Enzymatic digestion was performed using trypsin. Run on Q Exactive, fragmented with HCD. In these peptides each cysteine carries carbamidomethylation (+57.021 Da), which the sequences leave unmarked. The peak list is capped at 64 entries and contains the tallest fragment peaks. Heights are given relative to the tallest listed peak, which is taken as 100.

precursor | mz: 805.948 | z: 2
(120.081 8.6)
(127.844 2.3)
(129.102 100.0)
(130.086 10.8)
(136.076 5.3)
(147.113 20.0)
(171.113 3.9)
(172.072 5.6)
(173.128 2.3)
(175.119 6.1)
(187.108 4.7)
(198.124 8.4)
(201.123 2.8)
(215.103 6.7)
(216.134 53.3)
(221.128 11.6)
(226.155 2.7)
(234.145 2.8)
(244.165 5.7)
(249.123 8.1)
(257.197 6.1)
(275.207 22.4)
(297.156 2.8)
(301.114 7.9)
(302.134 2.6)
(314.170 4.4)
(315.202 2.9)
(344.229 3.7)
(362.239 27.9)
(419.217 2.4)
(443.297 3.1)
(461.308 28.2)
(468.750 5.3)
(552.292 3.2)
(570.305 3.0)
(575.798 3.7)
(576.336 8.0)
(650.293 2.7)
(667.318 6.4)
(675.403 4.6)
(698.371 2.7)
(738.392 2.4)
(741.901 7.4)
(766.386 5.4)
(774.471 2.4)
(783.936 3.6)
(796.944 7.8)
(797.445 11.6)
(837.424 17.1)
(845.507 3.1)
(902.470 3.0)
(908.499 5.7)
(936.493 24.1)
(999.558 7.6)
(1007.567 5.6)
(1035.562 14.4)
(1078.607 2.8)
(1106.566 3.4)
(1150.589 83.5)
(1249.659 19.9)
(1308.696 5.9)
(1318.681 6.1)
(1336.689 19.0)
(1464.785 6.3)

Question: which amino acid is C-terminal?
It is lysine (K).

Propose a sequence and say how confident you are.
  TFFRDVAVVDVSKK 0.99

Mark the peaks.
m/z 147.11: y1
m/z 275.21: y2
m/z 362.24: y3
m/z 461.31: y4
m/z 576.34: y5
m/z 675.40: y6
m/z 774.47: y7
m/z 845.51: y8
m/z 249.12: b2
m/z 552.29: b4
m/z 667.32: b5
m/z 766.39: b6
m/z 837.42: b7
m/z 419.22: b7^2
m/z 936.49: b8
m/z 468.75: b8^2
m/z 1035.56: b9
m/z 1150.59: b10
m/z 575.80: b10^2
m/z 1249.66: b11
m/z 1336.69: b12
m/z 1464.79: b13
m/z 129.10: y1-H2O
m/z 130.09: y1-NH3
m/z 257.20: y2-H2O
m/z 344.23: y3-H2O
m/z 443.30: y4-H2O
m/z 650.29: b5-NH3
m/z 1318.68: b12-H2O
m/z 221.13: a2
m/z 738.39: a6
m/z 908.50: a8
m/z 1007.57: a9
m/z 1308.70: a12
m/z 796.94: p-H2O^2
m/z 171.11: internal-VA
m/z 187.11: internal-VS
m/z 198.12: internal-SK-H2O
m/z 215.10: internal-DV
m/z 216.13: internal-SK
m/z 302.13: internal-DVS
m/z 314.17: internal-VVD
m/z 315.20: internal-VSK
m/z 120.08: Imm-F
m/z 797.45: p-H2O^2 13C

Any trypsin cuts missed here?
The peptide has 2, after R4 and K13.